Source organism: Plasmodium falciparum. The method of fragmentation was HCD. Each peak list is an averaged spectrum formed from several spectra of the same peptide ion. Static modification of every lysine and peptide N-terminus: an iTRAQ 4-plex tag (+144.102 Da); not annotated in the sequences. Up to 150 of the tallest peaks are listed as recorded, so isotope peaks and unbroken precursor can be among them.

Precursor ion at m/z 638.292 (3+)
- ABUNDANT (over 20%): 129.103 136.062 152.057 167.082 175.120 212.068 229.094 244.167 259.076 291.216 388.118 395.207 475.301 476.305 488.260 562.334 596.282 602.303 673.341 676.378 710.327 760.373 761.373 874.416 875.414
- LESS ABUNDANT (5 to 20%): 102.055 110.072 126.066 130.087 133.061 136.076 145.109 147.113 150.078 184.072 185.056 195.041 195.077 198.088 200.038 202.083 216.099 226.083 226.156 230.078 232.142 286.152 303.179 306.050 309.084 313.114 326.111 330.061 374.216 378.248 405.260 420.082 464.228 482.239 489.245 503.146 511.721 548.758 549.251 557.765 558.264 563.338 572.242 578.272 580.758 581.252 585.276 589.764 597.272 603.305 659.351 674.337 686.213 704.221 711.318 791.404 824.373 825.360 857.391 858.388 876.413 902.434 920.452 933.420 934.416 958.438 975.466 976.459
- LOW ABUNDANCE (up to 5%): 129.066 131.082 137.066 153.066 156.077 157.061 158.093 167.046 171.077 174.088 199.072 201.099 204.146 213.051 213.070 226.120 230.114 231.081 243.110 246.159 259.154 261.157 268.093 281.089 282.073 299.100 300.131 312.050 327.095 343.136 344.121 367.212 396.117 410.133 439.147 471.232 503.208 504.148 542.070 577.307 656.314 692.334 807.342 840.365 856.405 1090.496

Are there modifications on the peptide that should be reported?
None.

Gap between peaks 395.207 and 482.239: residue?
A difference of 87.032 is observed; it matches serine (S), residue mass 87.032.

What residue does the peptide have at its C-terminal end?
R, that is, arginine.

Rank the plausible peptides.
  SYSNNNNTNSANNAQR (0.99)

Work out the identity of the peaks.
y1 (175.120), y2 (303.179), y3 (374.216), y4 (488.260), y5 (602.303), y6 (673.341), y7 (760.373), y8 (874.416), y9 (975.466), b1 (232.142), b2 (395.207), b3 (482.239), b4 (596.282), b5 (710.327), b6 (824.373), y1-NH3 (158.093), y2-NH3 (286.152), y4-NH3 (471.232), y5-NH3 (585.276), y6-NH3 (656.314), y8-H2O (856.405), y8-NH3 (857.391), y9-NH3 (958.438), b3-H2O (464.228), b4-H2O (578.272), b6-NH3 (807.342), a1 (204.146), a2 (367.212), internal ANN (300.131), internal NNN (343.136), immonium Y (136.076), whole tag (145.109), y5 isotope (603.305), y6 isotope (674.337), b5 isotope (711.318), y7 isotope (761.373), y8-NH3 isotope (858.388), y8 isotope (875.414), y8 2nd isotope (876.413), y9 isotope (976.459)